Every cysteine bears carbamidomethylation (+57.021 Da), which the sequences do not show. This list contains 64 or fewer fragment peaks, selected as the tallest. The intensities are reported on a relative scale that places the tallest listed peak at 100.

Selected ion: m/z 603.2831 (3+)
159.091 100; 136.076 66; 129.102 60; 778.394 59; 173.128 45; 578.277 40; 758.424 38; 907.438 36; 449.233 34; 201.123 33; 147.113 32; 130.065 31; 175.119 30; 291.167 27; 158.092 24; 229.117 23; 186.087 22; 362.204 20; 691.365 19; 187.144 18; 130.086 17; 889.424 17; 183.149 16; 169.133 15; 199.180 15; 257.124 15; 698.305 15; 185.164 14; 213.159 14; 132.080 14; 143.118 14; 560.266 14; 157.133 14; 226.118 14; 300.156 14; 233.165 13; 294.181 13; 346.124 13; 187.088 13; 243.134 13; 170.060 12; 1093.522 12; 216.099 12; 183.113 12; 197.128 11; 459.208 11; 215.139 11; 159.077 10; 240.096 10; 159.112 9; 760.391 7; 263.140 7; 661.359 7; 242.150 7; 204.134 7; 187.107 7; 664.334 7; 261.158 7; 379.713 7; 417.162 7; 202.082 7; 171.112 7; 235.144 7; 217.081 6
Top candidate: NAATEDLWESLESASGK (very high)
Calculated monoisotopic mass: 1806.8272 Da | Cleavages seen: 12 of 16
Labelled peaks: 147.113 is y1, 204.134 is y2, 291.167 is y3, 362.204 is y4, 449.233 is y5, 578.277 is y6, 691.365 is y7, 778.394 is y8, 907.438 is y9, 1093.522 is y10, 186.087 is b2, 257.124 is b3, 129.102 is y1-H2O, 130.086 is y1-NH3, 187.107 is y2-NH3, 560.266 is y6-H2O, 760.391 is y8-H2O, 889.424 is y9-H2O, 240.096 is b3-NH3, 698.305 is b7-NH3, 158.092 is a2, 159.077 is internal SA, 173.128 is internal SL-CO, 183.113 is internal SL-H2O, 201.123 is internal SL, 215.139 is internal LE-CO, 216.099 is internal ASG, 217.081 is internal ES, 229.117 is internal DL, 243.134 is internal LE, 346.124 is internal TED, 417.162 is internal ATED, 459.208 is internal TEDL, 159.091 is imm(W)

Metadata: Species of origin: Mus musculus. Digestion of the proteins employed trypsin. Acquisition details: instrument Q Exactive Plus, fragmentation HCD.